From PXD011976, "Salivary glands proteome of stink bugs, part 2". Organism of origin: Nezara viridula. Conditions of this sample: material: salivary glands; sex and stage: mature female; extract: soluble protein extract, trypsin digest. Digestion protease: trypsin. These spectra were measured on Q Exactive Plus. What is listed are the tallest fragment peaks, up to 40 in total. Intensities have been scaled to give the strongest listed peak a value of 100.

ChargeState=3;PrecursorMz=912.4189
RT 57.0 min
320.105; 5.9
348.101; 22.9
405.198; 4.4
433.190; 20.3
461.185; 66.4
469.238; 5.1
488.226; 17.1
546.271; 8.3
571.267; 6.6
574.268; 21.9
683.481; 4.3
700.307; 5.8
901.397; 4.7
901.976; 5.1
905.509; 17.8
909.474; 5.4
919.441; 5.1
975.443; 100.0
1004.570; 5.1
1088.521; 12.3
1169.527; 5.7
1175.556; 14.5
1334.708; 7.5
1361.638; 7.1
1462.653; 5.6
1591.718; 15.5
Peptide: C[Pyro-carbamidomethyl]GFLIGEGEVVETGESLPMDQVEEK
Confidence: low, 40%
Neutral mass: 2734.235 Da
Peak assignments: 975.443 y8, 461.185 b4, 348.101 b3, 574.268 b5, 433.190 a4, 488.226 y8++, 1591.718 y14, 1175.556 y10, 1088.521 y9, 546.271 a5, 320.105 a3, 405.198 y3